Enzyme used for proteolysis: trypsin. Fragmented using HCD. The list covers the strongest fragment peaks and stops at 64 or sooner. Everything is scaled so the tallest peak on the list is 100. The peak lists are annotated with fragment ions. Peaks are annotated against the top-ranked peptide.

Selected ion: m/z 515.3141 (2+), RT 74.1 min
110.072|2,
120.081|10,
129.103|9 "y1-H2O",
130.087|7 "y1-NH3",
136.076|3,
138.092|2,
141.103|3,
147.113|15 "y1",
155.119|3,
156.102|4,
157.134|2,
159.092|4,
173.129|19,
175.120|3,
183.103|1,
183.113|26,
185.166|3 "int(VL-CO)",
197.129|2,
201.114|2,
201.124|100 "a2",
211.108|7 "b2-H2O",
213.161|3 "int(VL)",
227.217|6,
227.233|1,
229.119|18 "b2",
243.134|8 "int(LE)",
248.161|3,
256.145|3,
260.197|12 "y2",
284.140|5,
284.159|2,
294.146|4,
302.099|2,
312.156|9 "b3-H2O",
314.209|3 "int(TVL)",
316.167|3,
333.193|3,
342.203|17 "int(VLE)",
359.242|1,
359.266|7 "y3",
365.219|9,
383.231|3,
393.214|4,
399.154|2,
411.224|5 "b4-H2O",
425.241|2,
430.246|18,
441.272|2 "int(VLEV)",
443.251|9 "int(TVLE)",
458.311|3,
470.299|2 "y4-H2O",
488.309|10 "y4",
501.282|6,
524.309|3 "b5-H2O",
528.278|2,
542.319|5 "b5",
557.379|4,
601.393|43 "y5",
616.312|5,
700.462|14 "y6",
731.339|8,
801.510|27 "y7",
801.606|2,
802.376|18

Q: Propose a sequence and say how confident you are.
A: EVTVLEVIK
Match probability: 99%
Further peaks fit a co-eluting peptide: DLADDAPWK [z=2] - y2 333.193, y3 430.246, y4 501.282, y5 616.312, y6 731.339, y7 802.376